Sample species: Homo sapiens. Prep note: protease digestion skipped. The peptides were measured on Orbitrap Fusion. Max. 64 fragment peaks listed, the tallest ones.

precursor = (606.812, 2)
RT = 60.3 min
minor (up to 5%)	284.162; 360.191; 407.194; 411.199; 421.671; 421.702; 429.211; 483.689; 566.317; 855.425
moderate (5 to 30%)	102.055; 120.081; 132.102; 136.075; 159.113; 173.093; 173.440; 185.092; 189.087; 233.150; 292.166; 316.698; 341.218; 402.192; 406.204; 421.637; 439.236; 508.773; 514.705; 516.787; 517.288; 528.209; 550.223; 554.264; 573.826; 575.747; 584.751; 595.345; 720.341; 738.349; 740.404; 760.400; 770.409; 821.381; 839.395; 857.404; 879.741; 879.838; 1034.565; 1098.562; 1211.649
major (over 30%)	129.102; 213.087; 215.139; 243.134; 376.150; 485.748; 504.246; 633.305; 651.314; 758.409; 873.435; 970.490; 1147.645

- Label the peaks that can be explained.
  132.102 (y1) | 233.150 (y2) | 595.345 (y5) | 758.409 (y6) | 873.435 (y7) | 970.490 (y8) | 485.748 (y8++) | 243.134 (b2) | 740.404 (y6-H2O) | 855.425 (y7-H2O) | 215.139 (a2) | 376.150 (internal-PDY) | 407.194 (internal-DYK) | 439.236 (internal-YKF) | 504.246 (internal-PDYK) | 554.264 (internal-DYKF) | 651.314 (internal-PDYKF) | 738.349 (internal-PDYKFS) | 102.055 (imm E) | 120.081 (imm F) | 136.075 (imm Y)

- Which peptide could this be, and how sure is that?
  IEPDYKFSTL, 99%

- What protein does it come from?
  Histone-lysine N-methyltransferase, H3 lysine-36 specific (NSD1, Q96L73), residues 901 to 910.

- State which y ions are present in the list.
  y1, y2, y5, y6, y7 and y8.

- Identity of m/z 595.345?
  The signal at m/z 595.345 is annotated y5: the last 5 residues (KFSTL), charge 1+.